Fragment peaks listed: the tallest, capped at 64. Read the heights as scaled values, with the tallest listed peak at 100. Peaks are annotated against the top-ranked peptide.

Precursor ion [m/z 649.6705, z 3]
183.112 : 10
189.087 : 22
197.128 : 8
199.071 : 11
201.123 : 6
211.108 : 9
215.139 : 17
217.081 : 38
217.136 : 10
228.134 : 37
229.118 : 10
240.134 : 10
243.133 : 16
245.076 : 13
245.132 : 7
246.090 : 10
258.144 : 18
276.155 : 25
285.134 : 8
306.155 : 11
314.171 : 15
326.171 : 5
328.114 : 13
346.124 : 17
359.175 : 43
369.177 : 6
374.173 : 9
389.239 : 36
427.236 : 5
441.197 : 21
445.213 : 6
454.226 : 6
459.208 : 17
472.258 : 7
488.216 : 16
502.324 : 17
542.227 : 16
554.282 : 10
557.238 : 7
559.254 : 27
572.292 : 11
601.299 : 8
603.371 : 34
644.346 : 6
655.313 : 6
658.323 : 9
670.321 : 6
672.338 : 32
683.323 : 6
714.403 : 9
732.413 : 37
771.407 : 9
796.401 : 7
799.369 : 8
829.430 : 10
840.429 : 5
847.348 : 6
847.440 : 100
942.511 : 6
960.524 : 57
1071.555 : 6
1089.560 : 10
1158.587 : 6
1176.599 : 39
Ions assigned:
y7: 847.440
y8: 960.524
b3: 359.175
y10: 1176.599
internal SE: 217.081
b2: 228.134
y6: 732.413
y3: 389.239
y5: 603.371
b6: 672.338
y2: 276.155
internal SE-CO: 189.087
y2-H2O: 258.144
y4: 502.324
internal TL: 215.139
internal DET: 346.124
internal LDET: 459.208
internal NMLE: 488.216
internal LE: 243.133
internal LEA: 314.171
internal DE: 245.076
internal DET-H2O: 328.114
internal SE-H2O: 199.071
internal ML-CO: 217.136
y7-H2O: 829.430
internal LD: 229.118
y9: 1089.560
internal NM: 246.090
b7: 771.407
y6-H2O: 714.403
internal MLE: 374.173
b2-NH3: 211.108
b5: 601.299
internal TL-H2O: 197.128
internal ML: 245.132
b4: 472.258
y8-H2O: 942.511
internal MLEA: 445.213
internal LD-CO: 201.123
y9-H2O: 1071.555
b6-NH3: 655.313
a6: 644.346
y10-H2O: 1158.587
b8-H2O: 840.429
Proposed peptides:
1) INMLEAVSELDETLLEK	99%
Modified residues: none
Molecular formula: C84H143N19O31S
Theoretical neutral mass: 1945.9918 Da
Error: -1.1 ppm
Matched intensity: 81%
Protein match: Elongation factor G (fusA-1, Q8KAG9)
Protein positions: 221-237

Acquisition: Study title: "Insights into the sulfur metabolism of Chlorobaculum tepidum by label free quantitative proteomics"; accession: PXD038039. The analysed material came from Chlorobaculum tepidum TLS. Recorded for this sample: material: whole cell lysate; time: 20 hours post incubation. The peptides come from proteins digested with trypsin. Peptides were fragmented with HCD.